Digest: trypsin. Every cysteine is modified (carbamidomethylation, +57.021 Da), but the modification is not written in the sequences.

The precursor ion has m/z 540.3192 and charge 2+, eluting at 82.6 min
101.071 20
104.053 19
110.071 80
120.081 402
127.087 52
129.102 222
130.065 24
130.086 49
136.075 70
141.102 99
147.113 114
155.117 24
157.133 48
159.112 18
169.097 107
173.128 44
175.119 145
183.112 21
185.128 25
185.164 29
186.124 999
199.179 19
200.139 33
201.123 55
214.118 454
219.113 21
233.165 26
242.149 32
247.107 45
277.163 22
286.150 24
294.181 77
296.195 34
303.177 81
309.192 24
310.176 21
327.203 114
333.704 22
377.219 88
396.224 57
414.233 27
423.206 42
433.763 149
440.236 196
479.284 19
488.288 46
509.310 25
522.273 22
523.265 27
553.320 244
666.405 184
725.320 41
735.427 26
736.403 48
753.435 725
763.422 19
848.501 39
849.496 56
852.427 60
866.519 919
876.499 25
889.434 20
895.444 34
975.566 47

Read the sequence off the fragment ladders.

The precursor's neutral mass is 1078.624 Da, given m/z 540.3192 and charge 2+.

Reading the y ions from the C-terminus, with water plus a proton (19.018) as the start:
y1 175.119: +156.101 = R
y2 303.177: +128.058 = Q
y3 440.236: +137.059 = H
y4 553.320: +113.084 = L/I
y5 666.405: +113.085 = L/I
y6 753.435: +87.030 = S
y7 866.519: +113.084 = L/I
Last y ion to MH+: 213.11 = possibly G + R, or N + V

The b series goes from the N-terminus, and its starting value is a proton (1.007):
b2 214.118: +213.111 = possibly G + R, or N + V
b3 327.203: +113.085 = L/I
b4 414.233: +87.030 = S

Reading, N- to C-terminus: [213.111]LSLLHQR (unresolved stretches are given as masses). Leu and Ile weigh the same, so both are written L.

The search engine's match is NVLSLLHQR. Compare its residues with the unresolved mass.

NV weighs 213.111, for the gap of 213.111.
The peptide's calculated mass is 1078.625 Da.

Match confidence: 0.99
Peak labels:
175.119: y1
303.177: y2
440.236: y3
553.320: y4
277.163: y4(2+)
666.405: y5
333.704: y5(2+)
753.435: y6
377.219: y6(2+)
866.519: y7
433.763: y7(2+)
214.118: b2
327.203: b3
414.233: b4
286.150: y2-NH3
423.206: y3-NH3
735.427: y6-H2O
736.403: y6-NH3
848.501: y7-H2O
849.496: y7-NH3
309.192: b3-H2O
310.176: b3-NH3
396.224: b4-H2O
509.310: b5-H2O
186.124: a2
173.128: int(LS-CO)
183.112: int(LS-H2O)
201.123: int(LS)
101.071: imm Q
110.071: imm H